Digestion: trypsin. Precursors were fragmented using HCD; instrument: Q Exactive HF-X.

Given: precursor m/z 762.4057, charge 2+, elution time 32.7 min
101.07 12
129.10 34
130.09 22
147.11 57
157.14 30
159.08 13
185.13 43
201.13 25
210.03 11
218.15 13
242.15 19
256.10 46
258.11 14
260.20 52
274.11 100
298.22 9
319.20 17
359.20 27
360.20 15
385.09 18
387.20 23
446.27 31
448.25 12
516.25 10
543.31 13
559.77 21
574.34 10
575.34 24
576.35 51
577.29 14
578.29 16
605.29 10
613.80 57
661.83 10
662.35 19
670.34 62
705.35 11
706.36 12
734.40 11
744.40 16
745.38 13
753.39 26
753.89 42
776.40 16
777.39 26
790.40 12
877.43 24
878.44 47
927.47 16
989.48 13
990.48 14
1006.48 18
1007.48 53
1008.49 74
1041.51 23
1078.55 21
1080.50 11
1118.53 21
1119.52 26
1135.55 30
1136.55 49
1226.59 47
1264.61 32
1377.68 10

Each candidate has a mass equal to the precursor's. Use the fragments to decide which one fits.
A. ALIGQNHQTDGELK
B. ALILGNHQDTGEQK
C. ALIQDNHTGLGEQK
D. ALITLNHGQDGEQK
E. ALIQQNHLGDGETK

ALIGQNHQTDGELK, option A.

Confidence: near certain, 99%
Marked peaks: y1 = 147.11; y2 = 260.20; y4 = 446.27; y6 = 662.35; y7 = 790.40; y8 = 927.47; y9 = 1041.51; y11 = 1226.59; y11(2+) = 613.80; y12(2+) = 670.34; b2 = 185.13; b3 = 298.22; b7 = 734.40; b10 = 1078.55; b12 = 1264.61; b13 = 1377.68; y1-H2O = 129.10; y1-NH3 = 130.09; y7-NH3(2+) = 387.20; y11-NH3(2+) = 605.29; y12-NH3(2+) = 661.83; b11-NH3 = 1118.53; b11-NH3(2+) = 559.77; a2 = 157.14; precursor-H2O(2+) = 753.39; precursor-NH3(2+) = 753.89; imm. Q = 101.07
Likely also present: ASDLQETAQEETAK, 2+, precursor 760.87. Ions: b2 = 159.08; y2 = 218.15; b3 = 274.11; y3 = 319.20; y4 = 448.25; y5 = 577.29; y6 = 705.35; y8 = 877.43; y9 = 1006.48